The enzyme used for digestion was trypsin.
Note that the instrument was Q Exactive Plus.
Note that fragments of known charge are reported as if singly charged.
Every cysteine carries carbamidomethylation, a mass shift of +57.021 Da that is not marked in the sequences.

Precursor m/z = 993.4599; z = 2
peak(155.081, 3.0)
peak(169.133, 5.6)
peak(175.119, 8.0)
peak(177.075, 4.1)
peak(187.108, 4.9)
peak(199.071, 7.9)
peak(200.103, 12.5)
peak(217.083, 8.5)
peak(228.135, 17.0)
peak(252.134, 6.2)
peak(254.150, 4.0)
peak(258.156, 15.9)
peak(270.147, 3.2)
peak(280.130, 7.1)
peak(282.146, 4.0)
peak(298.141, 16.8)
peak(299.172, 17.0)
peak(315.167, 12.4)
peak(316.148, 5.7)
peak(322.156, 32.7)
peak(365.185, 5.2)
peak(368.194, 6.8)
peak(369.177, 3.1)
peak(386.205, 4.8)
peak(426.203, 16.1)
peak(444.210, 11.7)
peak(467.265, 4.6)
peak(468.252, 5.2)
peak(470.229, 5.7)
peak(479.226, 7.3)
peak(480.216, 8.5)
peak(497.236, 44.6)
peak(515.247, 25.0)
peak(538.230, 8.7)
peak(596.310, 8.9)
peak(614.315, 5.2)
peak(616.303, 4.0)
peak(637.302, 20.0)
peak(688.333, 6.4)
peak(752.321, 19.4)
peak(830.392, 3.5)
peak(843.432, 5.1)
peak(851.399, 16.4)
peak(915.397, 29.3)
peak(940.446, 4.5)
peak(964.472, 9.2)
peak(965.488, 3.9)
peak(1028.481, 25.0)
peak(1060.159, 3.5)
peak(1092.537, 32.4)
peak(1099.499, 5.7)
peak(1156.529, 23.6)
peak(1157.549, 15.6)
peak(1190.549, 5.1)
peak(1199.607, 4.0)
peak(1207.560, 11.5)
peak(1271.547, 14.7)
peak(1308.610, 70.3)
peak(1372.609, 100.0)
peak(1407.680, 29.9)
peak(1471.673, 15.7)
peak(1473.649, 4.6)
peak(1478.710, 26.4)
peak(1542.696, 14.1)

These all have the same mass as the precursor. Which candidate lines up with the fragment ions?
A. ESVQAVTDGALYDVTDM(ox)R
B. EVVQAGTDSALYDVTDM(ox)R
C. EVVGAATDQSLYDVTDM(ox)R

Option A. The b and y ion matches total 19 for A, 8 for B and 7 for C.

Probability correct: 99%
Assigned peaks: 175.119 = y1; 322.156 = y2; 538.230 = y4; 637.302 = y5; 752.321 = y6; 915.397 = y7; 1028.481 = y8; 1099.499 = y9; 1156.529 = y10; 1271.547 = y11; 1372.609 = y12; 1471.673 = y13; 1542.696 = y14; 217.083 = b2; 316.148 = b3; 444.210 = b4; 515.247 = b5; 614.315 = b6; 830.392 = b8; 258.156 = y2-64; 964.472 = y8-64; 1092.537 = y10-64; 1207.560 = y11-64; 1308.610 = y12-64; 1407.680 = y13-64; 1478.710 = y14-64; 199.071 = b2-18; 298.141 = b3-18; 426.203 = b4-18; 497.236 = b5-18; 596.310 = b6-18; 940.446 = b10-18; 187.108 = int SV; 200.103 = int QA; 228.135 = int VQ; 299.172 = int VQA; 315.167 = int SVQ; 386.205 = int SVQA